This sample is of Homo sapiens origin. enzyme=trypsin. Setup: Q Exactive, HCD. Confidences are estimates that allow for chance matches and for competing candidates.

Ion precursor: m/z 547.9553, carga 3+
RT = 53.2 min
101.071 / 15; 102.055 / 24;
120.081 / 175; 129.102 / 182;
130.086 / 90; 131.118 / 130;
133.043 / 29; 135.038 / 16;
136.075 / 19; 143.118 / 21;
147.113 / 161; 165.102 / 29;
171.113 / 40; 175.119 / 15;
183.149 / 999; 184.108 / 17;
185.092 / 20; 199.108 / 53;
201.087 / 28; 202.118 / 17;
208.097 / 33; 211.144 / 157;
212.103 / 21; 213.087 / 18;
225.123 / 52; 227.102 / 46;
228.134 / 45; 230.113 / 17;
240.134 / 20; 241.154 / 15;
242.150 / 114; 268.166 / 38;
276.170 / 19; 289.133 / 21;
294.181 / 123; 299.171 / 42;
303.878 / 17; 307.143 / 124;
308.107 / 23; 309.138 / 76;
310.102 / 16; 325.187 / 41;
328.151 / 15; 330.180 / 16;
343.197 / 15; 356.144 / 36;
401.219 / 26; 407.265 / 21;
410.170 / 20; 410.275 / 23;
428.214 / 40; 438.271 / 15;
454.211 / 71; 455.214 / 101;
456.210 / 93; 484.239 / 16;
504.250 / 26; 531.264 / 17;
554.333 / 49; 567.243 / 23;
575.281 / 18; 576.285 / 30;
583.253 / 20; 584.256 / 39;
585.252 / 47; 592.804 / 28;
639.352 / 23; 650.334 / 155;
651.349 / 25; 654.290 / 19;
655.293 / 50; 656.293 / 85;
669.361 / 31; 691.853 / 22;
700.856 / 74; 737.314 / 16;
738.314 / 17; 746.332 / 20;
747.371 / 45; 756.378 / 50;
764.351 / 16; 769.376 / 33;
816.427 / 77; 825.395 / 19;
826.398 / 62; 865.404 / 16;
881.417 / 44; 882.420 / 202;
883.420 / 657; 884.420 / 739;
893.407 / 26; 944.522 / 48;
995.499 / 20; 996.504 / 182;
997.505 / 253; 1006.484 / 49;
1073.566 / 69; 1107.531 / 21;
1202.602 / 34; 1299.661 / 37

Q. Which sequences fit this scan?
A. LQTPEEKFDFLFK
Match confidence: very high

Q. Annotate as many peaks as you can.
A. imm. Q 101.071, imm. E 102.055, imm. F 120.081, y1-H2O 129.102, y1-NH3 130.086, y1 147.113, b2-NH3 225.123, b2 242.150, y2-H2O 276.170, y2 294.181, b3-H2O 325.187, internal-TPE 328.151, b3 343.197, internal-PEE 356.144, y3 407.265, internal-FDF 410.170, internal-QTPE 456.210, internal-PEEK 484.239, y4 554.333, y9-H2O²⁺ 592.804, y10²⁺ 650.334, y5-H2O 651.349, y5 669.361, y11-H2O²⁺ 691.853, y11²⁺ 700.856, internal-PEEKFD 746.332, y12-NH3²⁺ 756.378, y6 816.427, y7 944.522, y8 1073.566, y9 1202.602, y10 1299.661

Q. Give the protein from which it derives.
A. Beta-taxilin (TXLNB, Q8N3L3), residues 155 to 167.